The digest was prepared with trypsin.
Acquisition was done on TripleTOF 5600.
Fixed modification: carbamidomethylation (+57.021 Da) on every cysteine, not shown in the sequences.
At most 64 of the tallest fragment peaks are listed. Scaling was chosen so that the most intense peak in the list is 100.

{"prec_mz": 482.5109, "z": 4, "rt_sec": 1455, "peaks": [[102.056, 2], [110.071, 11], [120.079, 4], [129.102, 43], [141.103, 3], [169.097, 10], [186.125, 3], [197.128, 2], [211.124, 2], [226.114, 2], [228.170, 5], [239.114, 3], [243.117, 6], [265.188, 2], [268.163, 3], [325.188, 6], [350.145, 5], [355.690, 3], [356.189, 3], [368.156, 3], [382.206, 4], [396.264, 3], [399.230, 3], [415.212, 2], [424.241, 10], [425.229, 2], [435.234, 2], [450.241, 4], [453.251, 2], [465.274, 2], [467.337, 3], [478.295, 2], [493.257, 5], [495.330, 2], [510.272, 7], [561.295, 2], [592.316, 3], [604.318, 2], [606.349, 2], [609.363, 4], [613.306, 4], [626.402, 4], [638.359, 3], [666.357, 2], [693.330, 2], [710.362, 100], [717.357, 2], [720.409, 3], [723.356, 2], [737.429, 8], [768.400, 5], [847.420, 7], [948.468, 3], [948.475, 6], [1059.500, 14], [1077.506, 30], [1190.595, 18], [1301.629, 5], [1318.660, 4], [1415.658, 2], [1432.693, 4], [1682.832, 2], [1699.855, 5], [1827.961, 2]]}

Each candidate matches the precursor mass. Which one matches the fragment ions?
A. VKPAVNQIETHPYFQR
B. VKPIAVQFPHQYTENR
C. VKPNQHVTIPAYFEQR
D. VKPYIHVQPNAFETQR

Candidate A: VKPAVNQIETHPYFQR. Matching b and y ions: 18 for A, 3 for B, 3 for C and 3 for D.

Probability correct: 99%
Peak annotations:
450.241,y3
613.306,y4
710.362,y5
355.690,y5++
847.420,y6
948.468,y7
1077.506,y8
1190.595,y9
1318.660,y10
1432.693,y11
1699.855,y14
1827.961,y15
228.170,b2
396.264,b4
495.330,b5
609.363,b6
737.429,b7
493.257,b13+++
693.330,y5-NH3
1059.500,y8-H2O
1301.629,y10-NH3
1415.658,y11-NH3
1682.832,y14-NH3
478.295,b5-NH3
720.409,b7-NH3
141.103,internal PA-CO
169.097,internal PA
239.114,internal TH
268.163,internal PAV
350.145,internal ETH-H2O
368.156,internal ETH
382.206,internal PAVN
102.056,imm(E)
110.071,imm(H)
120.079,imm(F)